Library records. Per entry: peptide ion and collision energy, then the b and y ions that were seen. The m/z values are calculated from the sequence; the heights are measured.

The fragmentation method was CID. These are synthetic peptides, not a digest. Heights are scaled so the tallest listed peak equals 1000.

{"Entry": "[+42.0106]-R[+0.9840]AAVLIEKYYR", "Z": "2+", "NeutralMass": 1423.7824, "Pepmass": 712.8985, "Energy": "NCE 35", "x": [271.140,338.182,342.177,436.237,441.246,462.779,492.779,501.246,542.313,544.311,554.330,577.832,613.351,629.341,667.414,758.383,796.456,871.467,984.551,1083.620,1087.615,1154.657,1225.694,1250.678], "h": [220,80,370,20,420,20,80,330,130,20,250,390,1000,360,200,470,70,540,790,320,60,190,400,90], "assignment": ["b2","y2","b3","y6^2","b4","b8^2","y7^2","y3","y8^2","b9^2","b5","y9^2","y10^2","y4","b6","y5","b7","y6","y7","y8","b9","y9","y10","b10"]}

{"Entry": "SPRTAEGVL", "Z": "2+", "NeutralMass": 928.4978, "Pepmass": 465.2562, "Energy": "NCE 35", "x": [132.102,231.170,288.192,321.664,341.193,350.175,399.709,417.234,442.241,513.278,642.321,699.342,798.410], "h": [10,10,10,10,20,20,1000,10,50,30,80,120,380], "assignment": ["y1","y2","y3","b6^2","b3","b7^2","b8^2","y4","b4","b5","b6","b7","b8"]}

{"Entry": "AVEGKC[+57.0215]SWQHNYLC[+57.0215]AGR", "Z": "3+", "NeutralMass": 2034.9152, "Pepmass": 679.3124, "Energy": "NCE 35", "x": [300.155,303.178,357.177,459.711,463.208,485.272,495.732,523.740,559.762,576.292,592.269,645.302,649.291,652.801,696.317,730.822,732.334,739.356,776.333,787.364,840.380,853.398,867.380,868.891,902.898,918.414,931.409,933.412,990.457,1046.472,1118.516], "h": [20,30,20,10,150,30,170,10,20,250,110,50,190,60,100,110,30,300,430,70,130,410,10,730,30,60,30,1000,200,120,30], "assignment": ["b3","y3","b4","b8^2","y4","b5","y8^2","b9^2","y9^2","y5","b10^2","b6","b11^2","y10^2","y11^2","b12^2","b7","y6","y12^2","b13^2","y13^2","y7","b14^2","y14^2","b15^2","b8","b16^2","y15^2","y8","b9","y9"]}

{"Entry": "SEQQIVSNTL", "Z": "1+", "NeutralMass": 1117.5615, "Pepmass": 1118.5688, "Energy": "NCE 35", "x": [345.140,473.199,533.293,586.283,646.377,685.352,772.384,774.436,886.427,902.494,987.474], "h": [20,70,40,380,60,760,240,40,260,70,1000], "assignment": ["b3","b4","y5","b5","y6","b6","b7","y7","b8","y8","b9"]}

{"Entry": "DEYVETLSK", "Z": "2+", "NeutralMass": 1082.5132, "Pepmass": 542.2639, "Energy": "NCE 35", "x": [234.145,245.077,347.229,408.140,420.229,448.277,484.750,507.209,577.319,636.251,676.388,737.299,839.451,850.383,937.415], "h": [50,480,30,300,110,130,20,300,440,70,550,20,1000,50,40], "assignment": ["y2","b2","y3","b3","y7^2","y4","y8^2","b4","y5","b5","y6","b6","y7","b7","b8"]}

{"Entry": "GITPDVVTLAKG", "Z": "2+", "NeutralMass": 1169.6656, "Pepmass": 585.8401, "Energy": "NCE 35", "x": [171.113,204.134,272.160,275.171,388.255,450.263,484.240,489.303,500.787,548.324,557.329,682.377,687.440,783.425,802.467,896.509,899.520,967.546,1000.567], "h": [20,60,320,30,20,420,20,80,1000,140,40,80,20,30,20,50,820,180,200], "assignment": ["b2","y2","b3","y3","y4","y9^2","b5","y5","y10^2","b11^2","y11^2","b7","y7","b8","y8","b9","y9","b10","y10"]}

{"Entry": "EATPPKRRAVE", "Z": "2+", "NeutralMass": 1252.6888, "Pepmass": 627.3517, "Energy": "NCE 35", "x": [201.087,247.129,302.135,318.166,428.262,468.772,474.267,476.788,496.240,504.291,527.312,553.825,562.830,780.436,855.516,936.537,952.569], "h": [20,10,60,10,10,670,130,440,60,180,150,530,1000,30,50,150,90], "assignment": ["b2","y2","b3","y3","y7^2","b8^2","y4","y8^2","b5","b9^2","y9^2","b10^2","y10^2","b7","y7","b8","y8"]}

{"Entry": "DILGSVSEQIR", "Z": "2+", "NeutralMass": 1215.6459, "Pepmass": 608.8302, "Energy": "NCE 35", "x": [175.119,229.118,288.203,342.202,399.224,416.262,486.256,494.775,545.304,551.317,585.324,632.336,672.356,731.405,801.399,818.437,875.458,929.457,988.542,1042.542], "h": [30,180,80,150,90,110,360,1000,200,10,170,770,90,290,40,210,710,70,200,170], "assignment": ["y1","b2","y2","b3","b4","y3","b5","y9^2","y4","y10^2","b6","y5","b7","y6","b8","y7","y8","b9","y9","b10"]}

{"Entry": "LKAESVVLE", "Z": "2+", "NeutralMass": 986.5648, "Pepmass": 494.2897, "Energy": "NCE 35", "x": [148.060,242.186,261.145,313.223,314.687,360.213,364.221,420.763,437.748,442.266,459.281,529.298,546.313,628.366,675.356,727.435,746.393,840.519,874.488], "h": [210,100,530,20,30,310,50,140,160,300,220,120,170,510,60,1000,140,940,50], "assignment": ["y1","b2","y2","b3","b6^2","y3","b7^2","b8^2","y8^2","b4","y4","b5","y5","b6","y6","b7","y7","b8","y8"]}

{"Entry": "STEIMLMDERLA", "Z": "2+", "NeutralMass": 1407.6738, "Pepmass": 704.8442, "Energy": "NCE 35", "x": [203.139,318.130,359.240,431.214,488.283,489.741,546.283,562.254,603.310,610.804,660.320,661.328,675.338,734.350,806.379,847.434,921.406,978.475,1050.448,1091.559,1206.549], "h": [120,27,53,53,93,27,27,93,1000,13,280,307,160,227,107,187,67,160,40,40,733], "assignment": ["y2","b3","y3","b4","y4","y8^2","y9^2","b5","y5","y10^2","b11^2","y11^2","b6","y6","b7","y7","b8","y8","b9","y9","b10"]}